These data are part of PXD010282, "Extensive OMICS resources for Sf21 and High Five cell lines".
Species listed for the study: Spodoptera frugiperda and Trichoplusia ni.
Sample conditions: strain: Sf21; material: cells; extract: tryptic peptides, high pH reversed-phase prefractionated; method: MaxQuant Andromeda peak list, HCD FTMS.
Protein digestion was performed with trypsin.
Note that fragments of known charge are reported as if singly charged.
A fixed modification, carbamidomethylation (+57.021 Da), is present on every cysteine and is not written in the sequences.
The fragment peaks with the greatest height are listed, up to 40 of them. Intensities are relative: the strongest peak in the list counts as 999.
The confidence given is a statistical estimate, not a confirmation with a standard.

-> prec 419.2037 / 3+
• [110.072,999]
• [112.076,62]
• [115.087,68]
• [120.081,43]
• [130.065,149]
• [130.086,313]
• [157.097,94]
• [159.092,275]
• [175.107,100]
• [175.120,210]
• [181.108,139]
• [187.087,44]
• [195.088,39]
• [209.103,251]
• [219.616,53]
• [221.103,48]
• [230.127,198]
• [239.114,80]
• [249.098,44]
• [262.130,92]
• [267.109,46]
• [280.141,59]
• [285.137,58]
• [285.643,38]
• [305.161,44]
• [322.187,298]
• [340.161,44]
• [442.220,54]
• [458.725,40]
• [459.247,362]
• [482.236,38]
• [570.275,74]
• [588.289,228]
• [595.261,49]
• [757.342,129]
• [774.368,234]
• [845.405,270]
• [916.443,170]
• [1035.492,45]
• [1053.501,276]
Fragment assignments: 175.120 y1; 322.187 y2; 459.247 y3; 230.127 y3++; 588.289 y4; 774.368 y5; 845.405 y6; 916.443 y7; 458.725 y7++; 1053.501 y8; 340.161 b3; 482.236 b5; 305.161 y2-NH3; 442.220 y3-NH3; 570.275 y4-H2O; 285.643 y4-H2O++; 757.342 y5-NH3; 1035.492 y8-H2O; 175.107 a2; 181.108 int. HA-CO; 209.103 int. HA; 221.103 int. TH-H2O; 239.114 int. TH; 249.098 int. EH-H2O; 267.109 int. EH; 280.141 int. HAA; 285.137 int. HF; 110.072 imm H; 120.081 imm F; 159.092 imm W
Match: TTHAAWEHFR
Match probability: 99%
Modifications: none | Calculated monoisotopic mass: 1254.5894 Da | Error: -0.1 ppm | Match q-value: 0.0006 | Order taken from the database: none